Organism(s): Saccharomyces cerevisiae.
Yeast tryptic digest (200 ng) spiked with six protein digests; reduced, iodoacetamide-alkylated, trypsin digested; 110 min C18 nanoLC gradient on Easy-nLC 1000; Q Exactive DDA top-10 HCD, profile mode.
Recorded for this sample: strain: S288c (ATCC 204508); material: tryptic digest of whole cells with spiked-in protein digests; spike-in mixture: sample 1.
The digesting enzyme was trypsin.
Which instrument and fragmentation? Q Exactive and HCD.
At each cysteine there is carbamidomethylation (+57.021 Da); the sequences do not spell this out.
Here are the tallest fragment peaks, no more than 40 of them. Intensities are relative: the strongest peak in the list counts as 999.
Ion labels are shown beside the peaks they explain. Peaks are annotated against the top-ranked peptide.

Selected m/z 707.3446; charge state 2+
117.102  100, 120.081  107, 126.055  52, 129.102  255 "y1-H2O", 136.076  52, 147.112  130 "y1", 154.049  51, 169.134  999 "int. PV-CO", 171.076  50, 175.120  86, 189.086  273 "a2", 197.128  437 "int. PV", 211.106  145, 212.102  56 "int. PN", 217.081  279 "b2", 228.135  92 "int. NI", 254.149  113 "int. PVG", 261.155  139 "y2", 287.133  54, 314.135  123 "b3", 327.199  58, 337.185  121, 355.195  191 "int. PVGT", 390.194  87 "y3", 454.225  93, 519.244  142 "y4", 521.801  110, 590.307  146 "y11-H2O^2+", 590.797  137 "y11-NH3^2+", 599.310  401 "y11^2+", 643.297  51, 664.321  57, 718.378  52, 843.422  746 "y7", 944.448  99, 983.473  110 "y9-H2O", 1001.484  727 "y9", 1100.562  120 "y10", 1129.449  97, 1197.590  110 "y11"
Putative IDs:
#1 SEPVGTPNIEENK [almost certain, 99%]
Calculated mass: 1412.6783 Da
Matched intensity: 80%
Bond coverage: 8 of 12
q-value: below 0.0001
Species: Saccharomyces cerevisiae
Precursor neutral mass: 1412.675 Da
Stretches of unproven order: S1-E2, G5-T6, P7-I9